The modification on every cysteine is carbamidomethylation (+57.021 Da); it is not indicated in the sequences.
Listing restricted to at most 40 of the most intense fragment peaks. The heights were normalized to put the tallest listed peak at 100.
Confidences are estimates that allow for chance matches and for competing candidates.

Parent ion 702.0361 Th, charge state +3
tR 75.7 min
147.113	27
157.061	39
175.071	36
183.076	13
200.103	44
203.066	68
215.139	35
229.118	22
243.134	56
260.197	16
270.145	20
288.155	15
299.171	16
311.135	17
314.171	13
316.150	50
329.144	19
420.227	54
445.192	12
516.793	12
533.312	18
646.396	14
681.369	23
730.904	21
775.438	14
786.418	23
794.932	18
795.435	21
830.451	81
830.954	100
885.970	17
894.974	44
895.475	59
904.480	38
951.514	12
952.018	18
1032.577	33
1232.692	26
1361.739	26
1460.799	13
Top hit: SDLEAQVESLKEELICLK
Assignment confidence: 0.50
Alternative assignments: SDLEAQVESLKEELLCLK [0.50]
Fragment matches, assuming the first: 147.11 -> y(1), 260.20 -> y(2), 420.23 -> y(3), 533.31 -> y(4), 646.40 -> y(5), 775.44 -> y(6), 904.48 -> y(7), 1032.58 -> y(8), 516.79 -> y(8)^2, 1232.69 -> y(10), 1361.74 -> y(11), 681.37 -> y(11)^2, 1460.80 -> y(12), 730.90 -> y(12)^2, 794.93 -> y(13)^2, 830.45 -> y(14)^2, 894.97 -> y(15)^2, 951.51 -> y(16)^2, 203.07 -> b(2), 316.15 -> b(3), 445.19 -> b(4), 786.42 -> y(13)-17^2, 885.97 -> y(15)-18^2, 175.07 -> a(2), 288.16 -> a(3), 200.10 -> int. AQ, 215.14 -> int. LE-28, 229.12 -> int. DL, 243.13 -> int. LE, 299.17 -> int. AQV, 311.14 -> int. EAQ-18, 314.17 -> int. LEA, 329.14 -> int. EAQ, 795.44 -> y(13)^2 13C, 830.95 -> y(14)^2 13C, 895.48 -> y(15)^2 13C, 952.02 -> y(16)^2 13C

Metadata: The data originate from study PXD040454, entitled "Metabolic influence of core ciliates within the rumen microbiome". Sample species: Capra hircus. Experimental condition: material: rumen fluid. Proteins were cut into peptides with trypsin. Instrument = Q Exactive HF.